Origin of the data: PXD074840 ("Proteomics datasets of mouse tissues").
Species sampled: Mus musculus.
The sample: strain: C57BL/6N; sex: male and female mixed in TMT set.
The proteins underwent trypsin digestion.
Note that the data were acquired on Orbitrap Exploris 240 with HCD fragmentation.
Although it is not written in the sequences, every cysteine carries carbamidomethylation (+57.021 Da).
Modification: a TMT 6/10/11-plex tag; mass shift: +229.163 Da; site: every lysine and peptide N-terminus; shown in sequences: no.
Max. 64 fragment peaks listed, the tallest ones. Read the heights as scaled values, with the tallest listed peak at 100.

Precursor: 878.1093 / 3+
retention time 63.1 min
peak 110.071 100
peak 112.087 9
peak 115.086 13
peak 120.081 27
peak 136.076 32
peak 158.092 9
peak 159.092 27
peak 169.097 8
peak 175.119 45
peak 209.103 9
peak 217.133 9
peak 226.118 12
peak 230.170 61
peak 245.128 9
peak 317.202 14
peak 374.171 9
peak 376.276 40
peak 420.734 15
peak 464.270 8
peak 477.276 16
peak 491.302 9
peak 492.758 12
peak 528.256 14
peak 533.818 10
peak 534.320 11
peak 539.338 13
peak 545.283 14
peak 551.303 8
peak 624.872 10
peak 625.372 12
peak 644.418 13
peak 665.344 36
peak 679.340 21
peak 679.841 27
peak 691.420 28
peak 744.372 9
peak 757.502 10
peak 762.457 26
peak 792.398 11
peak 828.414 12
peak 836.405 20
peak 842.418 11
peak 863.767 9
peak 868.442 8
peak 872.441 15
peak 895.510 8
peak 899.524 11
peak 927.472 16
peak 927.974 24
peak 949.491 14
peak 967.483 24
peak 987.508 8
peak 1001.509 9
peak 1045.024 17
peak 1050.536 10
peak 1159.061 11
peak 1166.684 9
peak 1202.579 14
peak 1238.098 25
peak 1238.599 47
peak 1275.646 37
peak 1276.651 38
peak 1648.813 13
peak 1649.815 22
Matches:
1. SFSNYRPFEPQTLGFSPSWR | 99%
PTMs: only the fixed ones; Formula: C120[13C]4H175N30[15N]O33; Calculated monoisotopic mass: 2631.3073 Da; Error: -0.5 ppm; Intensity explained: 52%; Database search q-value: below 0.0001; Organism: Mus musculus
Annotated peaks: 175.119 y1, 545.283 y4, 836.405 y7, 949.491 y8, 1050.536 y9, 1275.646 y11, 1648.813 y14, 317.202 b1, 464.270 b2, 551.303 b3, 665.344 b4, 828.414 b5, 492.758 b6^2+, 679.340 b9^2+, 842.418 b12^2+, 927.472 b14^2+, 158.092 y1-17, 528.256 y4-17, 967.483 b6-17, 872.441 parent-17^3+, 374.171 int(PFE), 112.087 immonium R-17, 120.081 immonium F, 136.076 immonium Y, 159.092 immonium W, 230.170 cleaved tag, 679.841 b9^2+ M+1, 927.974 b14^2+ M+1, 1276.651 y11 M+1, 1649.815 y14 M+1